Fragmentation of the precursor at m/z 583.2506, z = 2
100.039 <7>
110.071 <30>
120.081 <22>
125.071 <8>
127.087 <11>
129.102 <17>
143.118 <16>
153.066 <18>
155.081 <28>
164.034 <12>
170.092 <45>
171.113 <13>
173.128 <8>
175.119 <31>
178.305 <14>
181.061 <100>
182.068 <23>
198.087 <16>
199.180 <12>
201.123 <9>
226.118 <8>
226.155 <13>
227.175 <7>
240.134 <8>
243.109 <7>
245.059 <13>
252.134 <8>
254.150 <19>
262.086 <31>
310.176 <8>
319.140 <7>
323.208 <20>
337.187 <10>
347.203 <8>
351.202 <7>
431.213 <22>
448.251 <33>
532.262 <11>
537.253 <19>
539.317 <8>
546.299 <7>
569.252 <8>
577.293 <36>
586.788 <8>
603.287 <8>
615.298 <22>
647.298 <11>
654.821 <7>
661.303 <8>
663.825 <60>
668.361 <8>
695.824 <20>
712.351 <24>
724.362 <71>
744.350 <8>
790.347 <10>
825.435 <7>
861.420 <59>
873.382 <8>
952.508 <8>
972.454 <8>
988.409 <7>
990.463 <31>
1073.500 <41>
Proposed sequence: LDM(+15.99)EEGRWN (prob. 0.70)
Measured neutral mass: 1164.487 Da
Assignments:
  201.123 a2+
  319.140 y2+
  532.262 y4+
  661.303 y5+
  790.347 y6+
  873.382 y7-CH4SO+
  988.409 y8-CH4SO+

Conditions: In terms of species, the sample is from Scylla paramamosain. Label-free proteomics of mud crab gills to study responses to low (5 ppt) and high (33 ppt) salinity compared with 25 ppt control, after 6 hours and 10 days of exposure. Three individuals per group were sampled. Digested with trypsin. Fragmentation was carried out by HCD, with Orbitrap Fusion Lumos as the instrument.